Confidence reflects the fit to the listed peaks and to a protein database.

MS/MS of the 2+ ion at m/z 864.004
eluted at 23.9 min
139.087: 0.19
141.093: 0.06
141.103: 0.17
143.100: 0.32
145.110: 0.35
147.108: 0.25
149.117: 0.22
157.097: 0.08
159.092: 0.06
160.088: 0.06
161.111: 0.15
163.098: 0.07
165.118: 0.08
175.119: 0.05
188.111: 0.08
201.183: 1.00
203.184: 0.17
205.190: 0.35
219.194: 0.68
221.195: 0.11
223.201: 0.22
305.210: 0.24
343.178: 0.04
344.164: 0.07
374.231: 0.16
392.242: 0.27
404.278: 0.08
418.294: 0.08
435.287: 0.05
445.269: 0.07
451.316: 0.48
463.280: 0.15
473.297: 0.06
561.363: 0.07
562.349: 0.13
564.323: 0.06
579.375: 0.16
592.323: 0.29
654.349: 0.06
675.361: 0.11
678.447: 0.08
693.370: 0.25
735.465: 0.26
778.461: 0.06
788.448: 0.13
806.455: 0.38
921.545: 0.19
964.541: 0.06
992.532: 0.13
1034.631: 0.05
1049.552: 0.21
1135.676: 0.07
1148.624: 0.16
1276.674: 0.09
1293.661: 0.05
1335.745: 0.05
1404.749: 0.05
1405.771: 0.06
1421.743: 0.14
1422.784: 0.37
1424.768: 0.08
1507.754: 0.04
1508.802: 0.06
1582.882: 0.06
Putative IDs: {"(itraq8)-SAETLWGVQK(itraq8)": "confident"}
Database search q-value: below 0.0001
Source protein: L-lactate dehydrogenase (A0A3Q1FSK0)
Neutral mass: 1725.993 Da
Peak identities:
139.087: 0.19 ?
141.093: 0.06 ?
141.103: 0.17 ?
143.100: 0.32 ?
145.110: 0.35 ?
147.108: 0.25 ?
149.117: 0.22 ?
157.097: 0.08 ?
159.092: 0.06 Imm-W
160.088: 0.06 ?
161.111: 0.15 ?
163.098: 0.07 ?
165.118: 0.08 ?
175.119: 0.05 ?
188.111: 0.08 ?
201.183: 1.00 ?
203.184: 0.17 ?
205.190: 0.35 ?
219.194: 0.68 ?
221.195: 0.11 ?
223.201: 0.22 ?
305.210: 0.24 cleaved tag
343.178: 0.04 internal-WGV
344.164: 0.07 ?
374.231: 0.16 ?
392.242: 0.27 b1
404.278: 0.08 ?
418.294: 0.08 ?
435.287: 0.05 a2
445.269: 0.07 b2-H2O
451.316: 0.48 y1
463.280: 0.15 b2
473.297: 0.06 ?
561.363: 0.07 y2-H2O
562.349: 0.13 y2-NH3
564.323: 0.06 a3
579.375: 0.16 y2
592.323: 0.29 b3
654.349: 0.06 ?
675.361: 0.11 b4-H2O
678.447: 0.08 y3
693.370: 0.25 b4
735.465: 0.26 y4
778.461: 0.06 a5
788.448: 0.13 b5-H2O
806.455: 0.38 b5
921.545: 0.19 y5
964.541: 0.06 a6
992.532: 0.13 b6
1034.631: 0.05 y6
1049.552: 0.21 b7
1135.676: 0.07 y7
1148.624: 0.16 b8
1276.674: 0.09 b9
1293.661: 0.05 ?
1335.745: 0.05 y9
1404.749: 0.05 ?
1405.771: 0.06 ?
1421.743: 0.14 ?
1422.784: 0.37 ?
1424.768: 0.08 ?
1507.754: 0.04 ?
1508.802: 0.06 ?
1582.882: 0.06 ?

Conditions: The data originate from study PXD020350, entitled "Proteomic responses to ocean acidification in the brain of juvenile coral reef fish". Sample organism: Acanthochromis polyacanthus. Conditions of this sample: material: whole brain; time: juvenile, 5 weeks old; extract: protein, tryptic peptides, SCX fractionated; mixed channels: control and elevated CO2 (short-term, long-term, inter-generational) for sensitive and tolerant parental phenotypes. The protein sample was treated with trypsin for digestion. The mass spectrometer was Q Exactive HF.